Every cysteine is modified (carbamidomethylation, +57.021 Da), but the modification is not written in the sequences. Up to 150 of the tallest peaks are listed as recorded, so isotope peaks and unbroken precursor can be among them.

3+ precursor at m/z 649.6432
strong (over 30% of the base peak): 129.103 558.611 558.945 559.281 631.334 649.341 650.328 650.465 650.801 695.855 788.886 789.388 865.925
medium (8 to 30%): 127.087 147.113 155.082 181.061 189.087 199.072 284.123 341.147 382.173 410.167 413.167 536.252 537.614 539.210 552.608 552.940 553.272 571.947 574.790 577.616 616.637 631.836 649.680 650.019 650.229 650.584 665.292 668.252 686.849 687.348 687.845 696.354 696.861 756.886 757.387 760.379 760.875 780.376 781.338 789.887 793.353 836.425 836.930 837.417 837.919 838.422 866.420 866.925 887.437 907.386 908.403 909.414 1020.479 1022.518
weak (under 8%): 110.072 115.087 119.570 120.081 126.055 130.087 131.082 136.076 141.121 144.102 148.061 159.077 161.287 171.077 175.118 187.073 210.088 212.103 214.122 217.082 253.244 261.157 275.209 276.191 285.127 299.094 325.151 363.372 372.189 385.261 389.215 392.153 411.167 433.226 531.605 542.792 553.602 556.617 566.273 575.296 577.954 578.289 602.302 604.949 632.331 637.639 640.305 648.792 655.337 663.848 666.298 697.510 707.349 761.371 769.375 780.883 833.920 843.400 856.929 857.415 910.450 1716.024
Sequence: ESGPGEELKINQEM(+15.99)QNK
Est. probability: 99%
Formula: C79H131N23O32S | Calculated monoisotopic mass: 1945.9051 Da | Mass error: +1.4 ppm | Organism: Homo sapiens | Observed mass: 1945.908 Da | Order taken from the database: E1-S2, I10-N11
Labelled peaks: 127.09 int. GP-CO, 129.10 y1-H2O, 130.09 y1-NH3, 131.08 y2 2+, 147.11 y1, 155.08 int. GP, 159.08 int. GE-CO, 187.07 int. GE, 189.09 a2, 199.07 b2-H2O, 212.10 int. GPG, 217.08 b2, 261.16 y2, 284.12 int. PGE, 285.13 int. PGE M+1, 341.15 int. GPGE, 372.19 y3-NH3, 389.22 y3, 410.17 b5-H2O, 411.17 b5-H2O M+1, 413.17 int. PGEE, 536.25 y4, 539.21 b6-H2O, 542.79 y9-CH4SO 2+, 558.61 y14 3+, 558.95 y14 3+ M+1, 559.28 y14 3+ M+2, 566.27 y9-NH3 2+, 574.79 y9 2+, 575.30 y9 2+ M+1, 577.62 y15 3+, 577.95 y15 3+ M+1, 578.29 y15 3+ M+2, 631.33 y10 2+, 631.84 y10 2+ M+1, 665.29 y5, 666.30 y5 M+1, 668.25 b7-H2O, 686.85 y11-H2O 2+, 687.35 y11-H2O 2+ M+1, 687.85 y11-H2O 2+ M+2, 695.86 y11 2+, 696.35 y11 2+ M+1, 696.86 y11 2+ M+2, 756.89 y13-CH4SO 2+, 757.39 y13-CH4SO 2+ M+1, 760.38 y12 2+, 760.88 y12 2+ M+1, 761.37 y12 2+ M+2, 780.38 y13-NH3 2+, 780.88 y13-NH3 2+ M+1, 781.34 b8-H2O, 788.89 y13 2+, 789.39 y13 2+ M+1, 789.89 y13 2+ M+2, 793.35 y6, 833.92 y15-CH4SO 2+, 837.42 y14 2+, 837.92 y14 2+ M+1, 838.42 y14 2+ M+2, 843.40 y7-CH4SO, 857.42 y15-NH3 2+, 865.93 y15 2+, 866.42 y15 2+ M+1, 866.93 y15 2+ M+2, 1020.48 y8, 1022.52 b10-H2O

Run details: Sampled organism(s): Homo sapiens. Digest: trypsin. Fragmentation | HCD.